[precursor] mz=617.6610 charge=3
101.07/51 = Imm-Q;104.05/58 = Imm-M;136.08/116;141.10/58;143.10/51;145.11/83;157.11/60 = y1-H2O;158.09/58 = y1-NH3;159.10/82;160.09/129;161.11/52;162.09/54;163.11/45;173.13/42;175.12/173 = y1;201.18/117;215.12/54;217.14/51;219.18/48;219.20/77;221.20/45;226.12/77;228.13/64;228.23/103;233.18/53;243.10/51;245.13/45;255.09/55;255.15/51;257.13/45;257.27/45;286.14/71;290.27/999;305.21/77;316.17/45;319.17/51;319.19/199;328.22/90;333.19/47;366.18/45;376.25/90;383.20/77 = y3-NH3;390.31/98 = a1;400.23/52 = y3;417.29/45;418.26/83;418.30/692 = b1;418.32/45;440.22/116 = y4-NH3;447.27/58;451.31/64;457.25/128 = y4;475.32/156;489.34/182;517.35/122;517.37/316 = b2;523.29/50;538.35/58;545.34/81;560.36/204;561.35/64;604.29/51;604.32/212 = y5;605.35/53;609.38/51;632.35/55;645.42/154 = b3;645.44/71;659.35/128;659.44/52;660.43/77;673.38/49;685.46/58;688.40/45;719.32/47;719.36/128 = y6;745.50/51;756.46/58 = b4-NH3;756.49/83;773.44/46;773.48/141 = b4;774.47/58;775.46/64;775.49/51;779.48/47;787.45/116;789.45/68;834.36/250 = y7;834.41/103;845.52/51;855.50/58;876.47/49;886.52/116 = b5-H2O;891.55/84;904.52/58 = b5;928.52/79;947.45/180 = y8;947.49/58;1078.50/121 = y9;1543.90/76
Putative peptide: [+304.2054]-LVQQMLDDFGPQR (confidence 0.99)
Modified residues: an iTRAQ 8-plex tag on the N-terminus
Chemical formula: C74[13C]7H131N22[15N]O24S
Error: -2.8 ppm
Matched intensity: 34%
Measured neutral mass: 1849.961 Da

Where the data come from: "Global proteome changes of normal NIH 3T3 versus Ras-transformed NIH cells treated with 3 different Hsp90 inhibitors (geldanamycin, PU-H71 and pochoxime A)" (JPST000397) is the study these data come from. Sample source (organism): Mus musculus. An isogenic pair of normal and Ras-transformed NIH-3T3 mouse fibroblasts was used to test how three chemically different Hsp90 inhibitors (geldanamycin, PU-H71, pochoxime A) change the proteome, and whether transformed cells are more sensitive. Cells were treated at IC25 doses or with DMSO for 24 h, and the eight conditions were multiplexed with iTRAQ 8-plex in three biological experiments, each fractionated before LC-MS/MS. Cell pellets after 24 h inhibitor or DMSO treatment; tryptic digestion, iTRAQ 8-plex labelling, peptide fractionation, LC-MS/MS on TripleTOF 5600, quantification with ProteinPilot. Sample conditions: material: cultured fibroblast cells; time: 24 h treatment; medium: DMEM with 10% fetal bovine serum; mixed in run: normal NIH-3T3 and Ras-transformed NIH-3T3 cells treated with vehicle (DMSO), geldanamycin, PU-H71 or pochoxime A. Digestion of the proteins employed trypsin. For these measurements the instrument was TripleTOF 5600.